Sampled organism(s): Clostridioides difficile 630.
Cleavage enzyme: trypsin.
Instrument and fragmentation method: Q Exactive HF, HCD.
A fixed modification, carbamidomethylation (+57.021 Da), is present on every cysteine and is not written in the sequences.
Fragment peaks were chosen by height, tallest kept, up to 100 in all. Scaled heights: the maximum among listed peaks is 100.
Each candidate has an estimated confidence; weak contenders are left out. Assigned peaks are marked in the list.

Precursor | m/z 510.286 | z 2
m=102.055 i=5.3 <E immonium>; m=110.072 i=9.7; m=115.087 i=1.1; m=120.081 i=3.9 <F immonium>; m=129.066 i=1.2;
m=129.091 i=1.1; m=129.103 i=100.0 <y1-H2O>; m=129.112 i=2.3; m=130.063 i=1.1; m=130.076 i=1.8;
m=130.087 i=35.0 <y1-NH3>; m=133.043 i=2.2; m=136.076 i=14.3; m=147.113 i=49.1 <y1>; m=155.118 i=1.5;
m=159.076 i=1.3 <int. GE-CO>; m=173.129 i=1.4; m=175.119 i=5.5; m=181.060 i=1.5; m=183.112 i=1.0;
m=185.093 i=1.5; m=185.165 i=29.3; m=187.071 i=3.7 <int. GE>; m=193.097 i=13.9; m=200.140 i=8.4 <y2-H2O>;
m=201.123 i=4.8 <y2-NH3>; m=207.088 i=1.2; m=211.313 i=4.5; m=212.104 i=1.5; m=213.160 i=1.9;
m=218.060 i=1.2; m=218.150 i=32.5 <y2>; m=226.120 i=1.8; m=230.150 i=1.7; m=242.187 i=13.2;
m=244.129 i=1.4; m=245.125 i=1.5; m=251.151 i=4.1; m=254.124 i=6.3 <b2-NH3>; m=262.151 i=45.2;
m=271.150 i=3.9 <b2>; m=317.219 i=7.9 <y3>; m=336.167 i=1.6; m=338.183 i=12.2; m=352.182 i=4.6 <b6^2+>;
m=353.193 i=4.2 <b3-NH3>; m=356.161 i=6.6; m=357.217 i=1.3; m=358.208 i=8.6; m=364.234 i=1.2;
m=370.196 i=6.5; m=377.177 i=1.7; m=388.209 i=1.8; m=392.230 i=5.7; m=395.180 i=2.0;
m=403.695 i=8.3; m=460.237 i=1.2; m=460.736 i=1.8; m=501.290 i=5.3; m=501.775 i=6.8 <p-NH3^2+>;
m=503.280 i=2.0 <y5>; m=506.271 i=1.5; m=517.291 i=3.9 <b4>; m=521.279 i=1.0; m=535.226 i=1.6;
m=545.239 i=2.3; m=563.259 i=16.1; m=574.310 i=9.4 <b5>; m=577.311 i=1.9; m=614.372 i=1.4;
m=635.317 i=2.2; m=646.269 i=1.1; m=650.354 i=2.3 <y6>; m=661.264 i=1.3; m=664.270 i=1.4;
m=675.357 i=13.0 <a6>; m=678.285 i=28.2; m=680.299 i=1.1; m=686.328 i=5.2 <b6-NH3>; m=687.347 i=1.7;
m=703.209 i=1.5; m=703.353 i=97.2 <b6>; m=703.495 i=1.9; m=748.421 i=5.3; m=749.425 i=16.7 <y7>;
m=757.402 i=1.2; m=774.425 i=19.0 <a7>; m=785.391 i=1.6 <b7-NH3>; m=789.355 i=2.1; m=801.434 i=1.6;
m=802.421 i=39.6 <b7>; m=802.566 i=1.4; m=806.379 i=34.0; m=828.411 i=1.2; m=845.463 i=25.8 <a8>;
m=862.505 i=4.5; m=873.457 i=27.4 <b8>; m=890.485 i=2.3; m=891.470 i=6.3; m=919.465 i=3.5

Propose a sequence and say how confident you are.
NRVFGEVAK
Match confidence: 0.99

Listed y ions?
y1, y2, y3, y5, y6 and y7.

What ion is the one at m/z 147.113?
The m/z 147.113 peak is y1, meaning the last residue (K), charge 1+.